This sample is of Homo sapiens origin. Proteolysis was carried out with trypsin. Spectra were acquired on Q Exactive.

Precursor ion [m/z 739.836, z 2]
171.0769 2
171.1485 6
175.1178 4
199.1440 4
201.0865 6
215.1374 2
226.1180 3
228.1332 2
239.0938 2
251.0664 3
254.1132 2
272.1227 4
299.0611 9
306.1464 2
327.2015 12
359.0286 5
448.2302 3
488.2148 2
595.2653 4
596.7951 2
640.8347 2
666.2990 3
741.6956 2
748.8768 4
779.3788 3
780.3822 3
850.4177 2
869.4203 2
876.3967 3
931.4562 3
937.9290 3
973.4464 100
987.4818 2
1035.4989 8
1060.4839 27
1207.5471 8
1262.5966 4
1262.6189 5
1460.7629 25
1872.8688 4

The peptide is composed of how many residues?
Number of residues: 13.

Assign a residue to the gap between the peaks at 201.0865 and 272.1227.
Taking the difference yields 71.0362, in agreement with alanine (A), residue mass 71.0371.

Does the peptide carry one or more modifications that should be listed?
No reportable modification.

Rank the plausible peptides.
EAAFSPGQQDWSR
P(correct): 99%

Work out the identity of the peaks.
y1 = 175.12 | b2 = 201.09 | b3-H2O = 254.11 | b3 = 272.12 | int. AFS = 306.15 | y3 = 448.23 | b5-H2O = 488.21 | y10-H2O++ = 595.27 | y12-H2O++ = 666.30 | y7 = 876.40 | y8 = 973.45 | y9 = 1060.48 | y10 = 1207.55